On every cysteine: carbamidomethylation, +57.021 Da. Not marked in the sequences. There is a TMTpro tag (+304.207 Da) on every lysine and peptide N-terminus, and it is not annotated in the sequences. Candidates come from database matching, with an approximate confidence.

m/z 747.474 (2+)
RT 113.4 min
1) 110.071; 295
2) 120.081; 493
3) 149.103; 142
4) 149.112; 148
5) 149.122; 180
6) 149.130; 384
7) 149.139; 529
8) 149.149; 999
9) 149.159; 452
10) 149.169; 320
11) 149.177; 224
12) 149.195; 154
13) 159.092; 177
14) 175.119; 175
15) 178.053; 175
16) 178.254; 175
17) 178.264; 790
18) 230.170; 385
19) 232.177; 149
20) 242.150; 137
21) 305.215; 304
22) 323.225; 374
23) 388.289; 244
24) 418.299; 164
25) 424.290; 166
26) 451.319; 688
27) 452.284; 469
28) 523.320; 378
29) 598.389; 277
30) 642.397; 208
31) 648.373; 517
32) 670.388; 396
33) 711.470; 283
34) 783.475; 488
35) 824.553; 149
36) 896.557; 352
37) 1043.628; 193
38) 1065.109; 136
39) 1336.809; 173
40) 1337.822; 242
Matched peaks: 451.32 (y1 +K); 598.39 (y2 +F); 711.47 (y3 +L); 824.55 (y4 +L); 452.28 (b1 +F); 523.32 (b2 +A); 670.39 (b3 +F); 783.48 (b4 +L); 896.56 (b5 +L); 1043.63 (b6 +F); 424.29 (a1); 642.40 (a3); 120.08 (imm F); 305.22 (whole tag)
Best match: FAFLLFK
Conf.: 99%
Could also be: none found
PTMs: only the fixed ones | Formula: C64[13C]14H118N10[15N]4O14 | Calculated mass: 1492.9303 Da | Cleavages seen: 6 of 6 | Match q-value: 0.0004 | Protein: Large ribosomal subunit protein mL38 (Mrpl38, Q8K2M0) | Location: 268-274 | Observed mass: 1492.933 Da

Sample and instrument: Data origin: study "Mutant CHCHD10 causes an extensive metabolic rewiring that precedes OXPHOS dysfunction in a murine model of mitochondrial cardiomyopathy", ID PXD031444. Taxonomy: Mus musculus. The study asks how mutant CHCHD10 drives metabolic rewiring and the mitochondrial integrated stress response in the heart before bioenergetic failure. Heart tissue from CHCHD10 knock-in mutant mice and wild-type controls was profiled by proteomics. Sample details: material: heart. The sample was digested using trypsin. The spectra come from Orbitrap Fusion Lumos, and fragmentation was by HCD.